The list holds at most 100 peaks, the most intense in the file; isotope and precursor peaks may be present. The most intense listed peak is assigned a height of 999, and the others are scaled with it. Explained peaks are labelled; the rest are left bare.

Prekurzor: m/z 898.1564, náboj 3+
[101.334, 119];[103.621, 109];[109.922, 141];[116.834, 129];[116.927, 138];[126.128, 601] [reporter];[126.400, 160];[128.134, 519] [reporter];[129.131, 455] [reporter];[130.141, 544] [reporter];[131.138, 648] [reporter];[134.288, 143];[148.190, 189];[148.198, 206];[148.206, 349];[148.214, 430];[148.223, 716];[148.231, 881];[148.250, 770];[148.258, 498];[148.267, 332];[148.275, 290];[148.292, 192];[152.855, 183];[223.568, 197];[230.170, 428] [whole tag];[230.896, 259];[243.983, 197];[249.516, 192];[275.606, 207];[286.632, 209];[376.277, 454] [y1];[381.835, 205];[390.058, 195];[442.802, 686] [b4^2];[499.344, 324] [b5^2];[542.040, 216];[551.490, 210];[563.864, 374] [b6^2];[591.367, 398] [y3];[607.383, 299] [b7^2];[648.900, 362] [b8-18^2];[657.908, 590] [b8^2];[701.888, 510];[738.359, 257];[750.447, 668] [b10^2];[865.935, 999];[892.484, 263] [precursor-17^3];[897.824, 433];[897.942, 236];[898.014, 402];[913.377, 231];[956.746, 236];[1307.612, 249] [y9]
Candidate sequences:
* (+229.16)-K(+229.16)SPLIESTANMDNNQSQK(+229.16)	99%
Mods: a TMT 6/10/11-plex tag on the N-terminus, a TMT 6/10/11-plex tag on K1 and a TMT 6/10/11-plex tag on K18; Precursor error: +0.1 ppm; Backbone bonds with an ion: 9 of 17; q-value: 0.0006; Protein match: Protein phosphatase 1 regulatory subunit (PPP1R12A, A0ABI7X3W1); Protein's organism: Felis catus; Neutral mass: 2691.447 Da

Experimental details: This sample is of Felis catus origin. Sample details: material: kidney medulla. For digestion, trypsin was used. Instrument: Orbitrap Fusion Lumos.